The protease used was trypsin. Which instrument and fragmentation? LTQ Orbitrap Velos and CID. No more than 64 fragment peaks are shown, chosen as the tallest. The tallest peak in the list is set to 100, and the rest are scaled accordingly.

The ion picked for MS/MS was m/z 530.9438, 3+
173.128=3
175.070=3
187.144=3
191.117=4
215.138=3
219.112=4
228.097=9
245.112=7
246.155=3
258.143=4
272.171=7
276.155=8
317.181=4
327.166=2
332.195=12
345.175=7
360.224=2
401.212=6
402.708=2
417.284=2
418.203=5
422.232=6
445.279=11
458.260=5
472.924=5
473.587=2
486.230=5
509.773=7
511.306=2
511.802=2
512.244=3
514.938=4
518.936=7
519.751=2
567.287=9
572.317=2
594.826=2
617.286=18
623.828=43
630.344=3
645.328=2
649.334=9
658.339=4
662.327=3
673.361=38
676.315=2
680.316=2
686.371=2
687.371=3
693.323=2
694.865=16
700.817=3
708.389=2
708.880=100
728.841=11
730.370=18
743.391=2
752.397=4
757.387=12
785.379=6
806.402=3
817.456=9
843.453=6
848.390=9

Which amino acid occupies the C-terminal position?
Lysine [K].

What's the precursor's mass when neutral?
1589.810 Da, obtained as 3 × (m/z − 1.00728).

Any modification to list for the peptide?
Yes, this peptide carries deamidation on Q14.

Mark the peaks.
175.070 = b2, 187.144 = int TL-CO, 215.138 = int TL, 228.097 = b3-H2O, 258.143 = y2-H2O, 276.155 = y2, 317.181 = a4, 327.166 = b4-H2O, 345.175 = b4, 402.708 = y7++, 458.260 = b5, 472.924 = y13+++, 509.773 = y9++, 567.287 = y10++, 572.317 = b11++, 623.828 = y11++, 649.334 = b13-H2O++, 658.339 = b13++, 673.361 = y12++, 676.315 = y6, 708.880 = y13++, 743.391 = y14-H2O++, 752.397 = y14++

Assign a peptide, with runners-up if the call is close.
SSAVLDTLKVEGDQ(+0.98)K
Confidence: almost certain
Runners-up: none